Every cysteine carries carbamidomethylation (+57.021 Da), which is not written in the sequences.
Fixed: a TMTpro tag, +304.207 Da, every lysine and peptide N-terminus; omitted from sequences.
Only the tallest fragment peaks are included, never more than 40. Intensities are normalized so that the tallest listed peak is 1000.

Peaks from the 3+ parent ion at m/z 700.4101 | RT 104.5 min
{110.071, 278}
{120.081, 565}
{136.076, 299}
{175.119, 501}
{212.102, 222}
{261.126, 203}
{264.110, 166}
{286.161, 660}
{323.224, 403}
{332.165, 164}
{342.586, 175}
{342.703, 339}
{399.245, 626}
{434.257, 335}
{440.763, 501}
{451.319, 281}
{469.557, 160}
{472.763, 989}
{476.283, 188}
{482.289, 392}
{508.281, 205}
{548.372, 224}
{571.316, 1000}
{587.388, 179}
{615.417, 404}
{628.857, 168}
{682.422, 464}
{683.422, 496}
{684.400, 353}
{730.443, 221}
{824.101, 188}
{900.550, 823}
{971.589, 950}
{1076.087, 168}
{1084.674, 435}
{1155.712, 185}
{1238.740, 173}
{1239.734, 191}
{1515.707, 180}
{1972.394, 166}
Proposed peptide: EHLLM[Oxidation]ALAGIDTLLIR (prob. 99%)
PTMs: oxidation on M5
Chemical formula: C88[13C]7H164N22[15N]2O26S
Theoretical neutral mass: 2098.2145 Da
Precursor mass error: -2.9 ppm
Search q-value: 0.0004
From protein: Basement membrane-specific heparan sulfate proteoglycan core protein (HSPG2, P98160)
Position in protein: 1075-1090
Neutral mass: 2098.208 Da
Order taken from the database: T12-I15
Ion assignments: immonium H at 110.071, y1 at 175.119, internal-LM[Oxidation] at 261.126, b2(2+) at 286.161, internal-LM[Oxidation]A at 332.165, b3(2+) at 342.703, b4(2+) at 399.245, b1 at 434.257, b5(2+) at 472.763, b6(2+) at 508.281, b2 at 571.316, y5 at 615.417, b9(2+) at 628.857, b3 at 684.400, y6 at 730.443, y8 at 900.550, y9 at 971.589, y10 at 1084.674, y11 at 1155.712, y12-64 at 1238.740, y12-64 isotope at 1239.734

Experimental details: Organism of origin: Homo sapiens. Digest: trypsin. Acquisition details: instrument Orbitrap Exploris 480, fragmentation HCD.